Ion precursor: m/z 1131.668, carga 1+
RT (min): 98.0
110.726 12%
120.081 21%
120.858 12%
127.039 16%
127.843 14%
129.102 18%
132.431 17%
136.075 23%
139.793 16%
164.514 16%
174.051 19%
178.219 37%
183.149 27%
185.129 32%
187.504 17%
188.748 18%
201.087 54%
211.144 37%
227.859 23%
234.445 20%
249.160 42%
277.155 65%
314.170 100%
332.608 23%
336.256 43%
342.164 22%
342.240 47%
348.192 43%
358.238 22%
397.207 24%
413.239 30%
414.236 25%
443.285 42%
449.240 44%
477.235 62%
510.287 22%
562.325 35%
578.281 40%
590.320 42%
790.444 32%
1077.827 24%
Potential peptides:
- YLAELVTPIL (0.99)
Modified residues: none
Bonds covered: 6 of 9
Measured neutral mass: 1130.661 Da
Explained peaks:
* 136.075 = imm Y
* 249.160 = a2
* 277.155 = b2
* 314.170 = internal LAE
* 342.240 = y3
* 348.192 = b3
* 413.239 = internal AELV
* 443.285 = y4
* 449.240 = a4
* 477.235 = b4
* 562.325 = a5
* 590.320 = b5

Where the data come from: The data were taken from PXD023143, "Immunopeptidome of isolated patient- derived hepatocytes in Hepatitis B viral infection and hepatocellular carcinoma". The biological material was derived from Homo sapiens. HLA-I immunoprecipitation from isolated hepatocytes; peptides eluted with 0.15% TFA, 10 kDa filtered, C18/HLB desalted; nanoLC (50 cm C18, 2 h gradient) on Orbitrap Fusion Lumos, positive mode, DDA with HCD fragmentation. Experimental condition: extract: HLA-I bound peptides (immunoprecipitation). Note that the peptides were measured with no protease digestion. Data were collected with HCD fragmentation on Orbitrap Fusion Lumos.